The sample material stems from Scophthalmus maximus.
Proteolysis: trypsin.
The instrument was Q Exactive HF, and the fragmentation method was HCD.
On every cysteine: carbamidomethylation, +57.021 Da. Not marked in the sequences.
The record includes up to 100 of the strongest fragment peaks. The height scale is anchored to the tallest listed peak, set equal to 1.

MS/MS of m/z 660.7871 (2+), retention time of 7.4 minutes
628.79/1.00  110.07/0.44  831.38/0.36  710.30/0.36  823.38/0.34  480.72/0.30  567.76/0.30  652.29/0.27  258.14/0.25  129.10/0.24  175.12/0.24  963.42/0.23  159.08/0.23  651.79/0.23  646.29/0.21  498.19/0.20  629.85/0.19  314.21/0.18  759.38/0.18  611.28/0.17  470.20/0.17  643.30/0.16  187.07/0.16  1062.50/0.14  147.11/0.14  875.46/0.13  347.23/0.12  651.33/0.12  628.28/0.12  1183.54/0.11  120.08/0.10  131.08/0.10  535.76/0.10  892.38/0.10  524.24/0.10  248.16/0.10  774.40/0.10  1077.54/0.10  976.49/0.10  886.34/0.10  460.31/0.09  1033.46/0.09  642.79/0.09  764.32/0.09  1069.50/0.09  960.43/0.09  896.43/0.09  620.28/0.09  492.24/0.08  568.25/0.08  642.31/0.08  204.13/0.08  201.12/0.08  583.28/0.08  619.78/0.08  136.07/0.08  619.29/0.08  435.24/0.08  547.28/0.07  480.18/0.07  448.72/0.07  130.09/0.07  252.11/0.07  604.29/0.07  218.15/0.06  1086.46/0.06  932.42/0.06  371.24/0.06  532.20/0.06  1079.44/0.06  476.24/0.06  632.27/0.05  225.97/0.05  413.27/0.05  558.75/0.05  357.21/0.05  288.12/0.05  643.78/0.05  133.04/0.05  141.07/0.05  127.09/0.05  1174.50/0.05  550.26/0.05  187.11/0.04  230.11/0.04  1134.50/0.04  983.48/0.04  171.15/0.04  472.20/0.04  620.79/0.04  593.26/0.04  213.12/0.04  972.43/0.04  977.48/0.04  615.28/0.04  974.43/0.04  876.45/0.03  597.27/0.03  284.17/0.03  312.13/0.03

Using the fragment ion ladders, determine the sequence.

Converting the precursor at m/z 660.7871 (2+) to neutral mass gives 1319.560 Da.

Start at 19.018 (water plus a proton) and follow the y series from the C-terminus:
y1 175.12: +156.10 = R
y3 435.24: +260.12 = possibly L/I + M(+15.99), or P + Y (order not shown)
y4 550.26: +115.02 = D
y5 710.30: +160.04 = C(+57.02)
y6 823.38: +113.08 = L/I
y7 960.43: +137.05 = H
y9 1134.50: +174.07 = a mass that would fit S + S
Last y ion to MH+: 186.07 = possibly W, or A + D, or E + G (order not shown)

Series: b; read from: N-terminus; start: a proton (1.007):
b(n) 187.07: +186.06 = possibly W, or A + D, or E + G (order not shown)
b(n) 498.19: +311.12 = a gap, not read here
b(n) 611.28: +113.09 = L/I
b(n) 886.34: +275.06 = possibly C(+57.02) + D (order not shown)
Taking water and the last b ion from MH+ leaves 416.22 = a gap, not read here

Result: (186.06 Da)(174.07 Da)HLCD(260.12 Da)R, incomplete where a mass is shown. Leu and Ile weigh the same, so both are written L.

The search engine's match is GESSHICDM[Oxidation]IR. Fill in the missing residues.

186.06 = GE (calculated 186.064)
174.07 = SS (calculated 174.064)
260.12 = M[Oxidation]I (calculated 260.119)
Peptide mass: 1319.560 Da (calculated).

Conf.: 99%
Fragment annotation: Imm-H = 110.07, Imm-C(cam) = 133.04, a2 = 159.08, y1 = 175.12, b2 = 187.07, y3-CH4SO = 371.24, y3 = 435.24, y7-CH4SO++ = 448.72, a5 = 470.20, b5-H2O = 480.18, y7++ = 480.72, y8-CH4SO++ = 492.24, b5 = 498.19, y8++ = 524.24, y9-CH4SO++ = 535.76, y4 = 550.26, y9-H2O++ = 558.75, y9++ = 567.76, a6 = 583.28, b6-H2O = 593.26, b6 = 611.28, prec-CH4SO++ = 628.79, y10++ = 632.27, y5 = 710.30, y6-CH4SO = 759.38, y6 = 823.38, b8 = 886.34, y7 = 960.43, y8-CH4SO = 983.48, y9 = 1134.50